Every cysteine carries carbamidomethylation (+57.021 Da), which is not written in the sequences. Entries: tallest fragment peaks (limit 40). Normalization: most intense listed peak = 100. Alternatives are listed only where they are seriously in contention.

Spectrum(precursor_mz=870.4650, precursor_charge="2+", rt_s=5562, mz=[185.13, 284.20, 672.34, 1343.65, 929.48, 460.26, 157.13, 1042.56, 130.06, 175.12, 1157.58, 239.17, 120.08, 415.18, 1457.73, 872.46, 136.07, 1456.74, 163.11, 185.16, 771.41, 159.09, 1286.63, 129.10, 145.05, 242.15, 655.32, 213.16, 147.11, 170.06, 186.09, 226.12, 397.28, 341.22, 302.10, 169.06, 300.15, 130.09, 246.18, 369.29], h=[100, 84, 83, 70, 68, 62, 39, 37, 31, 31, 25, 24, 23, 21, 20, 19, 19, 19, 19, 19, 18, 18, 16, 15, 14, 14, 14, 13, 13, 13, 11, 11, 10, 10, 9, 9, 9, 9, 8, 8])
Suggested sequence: ALVIGEDLGTVPDWVR (0.99)
Modified residues: none
Precursor error: -5.7 ppm
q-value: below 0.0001
Protein's organism: Nitrospira moscoviensis
Measured neutral mass: 1738.915 Da
Order not fixed by the main ion series: A1-L2, P12-D13, W14-V15
Labelled peaks: a(2) at 157.13, W immonium at 159.09, y(1) at 175.12, b(2) at 185.13, int. LV-CO at 185.16, int. LV at 213.16, b(3) at 284.20, int. IGE at 300.15, int. GED at 302.10, a(4) at 369.29, b(4) at 397.28, int. IGED at 415.18, y(3) at 460.26, y(5)-NH3 at 655.32, y(5) at 672.34, y(6) at 771.41, y(7) at 872.46, y(8) at 929.48, y(9) at 1042.56, y(10) at 1157.58, y(11) at 1286.63, y(12) at 1343.65, y(13) at 1456.74, y(13) isotope at 1457.73

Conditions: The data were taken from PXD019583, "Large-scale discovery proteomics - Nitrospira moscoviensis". Species: Nitrospira moscoviensis. Conditions of this sample: run type: fraction series; strain: M-1; genome: NZ_CP011801.1; material: cells; medium: NOB mineral salts medium with nitrite; setting: membrane bioreactor, steady state; extract: soluble protein fraction, high pH reversed-phase fractionated; fraction: high pH fraction 8. The protease here was trypsin. Spectra were acquired on Q Exactive.